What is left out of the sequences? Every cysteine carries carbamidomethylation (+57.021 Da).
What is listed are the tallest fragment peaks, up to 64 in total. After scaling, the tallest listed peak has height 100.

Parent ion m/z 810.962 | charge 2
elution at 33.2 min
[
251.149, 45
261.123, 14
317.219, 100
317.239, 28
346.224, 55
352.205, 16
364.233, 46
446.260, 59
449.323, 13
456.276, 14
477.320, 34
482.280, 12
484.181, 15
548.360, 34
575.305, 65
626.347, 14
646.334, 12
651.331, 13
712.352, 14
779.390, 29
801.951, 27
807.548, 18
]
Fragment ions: 317.219 y3 +IGK, 446.260 y4 +E, 575.305 y5 +E, 251.149 b2 +HL, 364.233 b3 +L, 477.320 b4 +L, 548.360 b5 +A, 346.224 b3-H2O, 449.323 a4, 801.951 prec-H2O 2+
Best candidate: HLLLAIRNDEEIGK
P(correct): 0.50
Runners-up: HLLLAIRNDEELGK (0.50)
Neutral mass: 1619.909 Da

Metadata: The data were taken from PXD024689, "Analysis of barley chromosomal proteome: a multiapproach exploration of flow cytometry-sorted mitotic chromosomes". Organism(s): Hordeum vulgare. Conditions of this sample: strain: Morex. Cleavage enzyme: trypsin. Measurements were performed with maXis as the instrument.